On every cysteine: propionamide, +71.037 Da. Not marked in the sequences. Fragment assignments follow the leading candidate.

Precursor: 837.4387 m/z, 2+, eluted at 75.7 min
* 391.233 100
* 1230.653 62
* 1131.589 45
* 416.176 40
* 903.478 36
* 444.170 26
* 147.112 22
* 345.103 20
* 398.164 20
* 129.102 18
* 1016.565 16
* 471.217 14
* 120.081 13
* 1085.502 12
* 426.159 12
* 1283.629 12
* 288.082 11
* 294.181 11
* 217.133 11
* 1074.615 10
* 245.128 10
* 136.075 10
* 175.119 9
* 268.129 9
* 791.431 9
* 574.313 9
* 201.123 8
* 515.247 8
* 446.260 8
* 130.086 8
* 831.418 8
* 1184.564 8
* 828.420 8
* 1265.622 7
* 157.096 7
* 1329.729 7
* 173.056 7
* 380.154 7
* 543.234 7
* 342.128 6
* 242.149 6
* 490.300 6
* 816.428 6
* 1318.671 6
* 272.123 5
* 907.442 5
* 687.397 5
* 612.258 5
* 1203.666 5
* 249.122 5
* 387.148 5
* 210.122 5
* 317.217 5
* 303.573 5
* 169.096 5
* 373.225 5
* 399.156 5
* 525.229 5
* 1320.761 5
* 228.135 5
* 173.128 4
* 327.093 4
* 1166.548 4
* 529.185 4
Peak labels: {"147.112": "y1", "294.181": "y2", "391.233": "y3", "490.300": "y4", "791.431": "y7", "1074.615": "y10", "1203.666": "y11", "1318.671": "y12", "157.096": "b1", "228.135": "b2", "471.217": "b4", "1085.502": "b10", "1184.564": "b11", "1283.629": "b12", "130.086": "y1-NH3", "210.122": "b2-H2O", "1166.548": "b11-H2O", "1265.622": "b12-H2O", "129.102": "a1", "828.420": "prec-H2O 2+", "444.170": "int(AQDE)", "120.081": "immonium F"}
Leading candidate: (fo)-KAQDEGLLSDVVPFK
Probability correct: 75%
Precursor neutral mass: 1672.863 Da

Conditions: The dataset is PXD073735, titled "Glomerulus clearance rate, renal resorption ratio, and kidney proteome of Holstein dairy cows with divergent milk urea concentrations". Species sampled: Bos taurus. The sample: strain: German Holstein; material: kidney cortex and medulla; medium: total mixed ration, 15% crude protein. Cleaved with trypsin. Mass spectrometer: Q Exactive HF.